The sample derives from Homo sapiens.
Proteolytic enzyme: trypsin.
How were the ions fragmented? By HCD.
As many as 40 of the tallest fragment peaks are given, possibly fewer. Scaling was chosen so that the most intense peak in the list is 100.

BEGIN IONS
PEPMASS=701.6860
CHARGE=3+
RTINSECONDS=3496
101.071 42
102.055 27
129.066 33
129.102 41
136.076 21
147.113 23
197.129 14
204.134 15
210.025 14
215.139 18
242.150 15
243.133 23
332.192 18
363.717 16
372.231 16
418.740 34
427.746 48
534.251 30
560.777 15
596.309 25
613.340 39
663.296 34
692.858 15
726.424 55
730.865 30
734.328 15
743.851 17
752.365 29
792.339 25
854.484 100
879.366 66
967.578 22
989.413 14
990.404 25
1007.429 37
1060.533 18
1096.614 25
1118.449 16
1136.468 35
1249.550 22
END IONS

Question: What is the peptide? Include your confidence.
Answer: QLRSGALQIEQSEESDQGK
Estimated confidence: 90%

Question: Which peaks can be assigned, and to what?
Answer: a1 at 101.071, immonium E at 102.055, int(GA) at 129.066, y1-H2O at 129.102, y1 at 147.113, y2 at 204.134, int(IE-CO) at 215.139, b2 at 242.150, int(IE) at 243.133, y3 at 332.192, b7^2 at 363.717, b8-H2O^2 at 418.740, b8^2 at 427.746, y5 at 534.251, b6-NH3 at 596.309, b6 at 613.340, y6 at 663.296, b7 at 726.424, y7 at 792.339, b8 at 854.484, y8 at 879.366, b9 at 967.578, y9-H2O at 989.413, y9-NH3 at 990.404, y9 at 1007.429, b10 at 1096.614, y10-H2O at 1118.449, y10 at 1136.468, y11 at 1249.550

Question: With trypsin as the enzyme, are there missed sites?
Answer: 1, C-terminal to R3.

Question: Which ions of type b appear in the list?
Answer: b2, b6, b7, b8, b9 and b10.

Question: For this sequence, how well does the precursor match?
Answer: By calculation the m/z is 701.6819, which means an error of +5.8 ppm.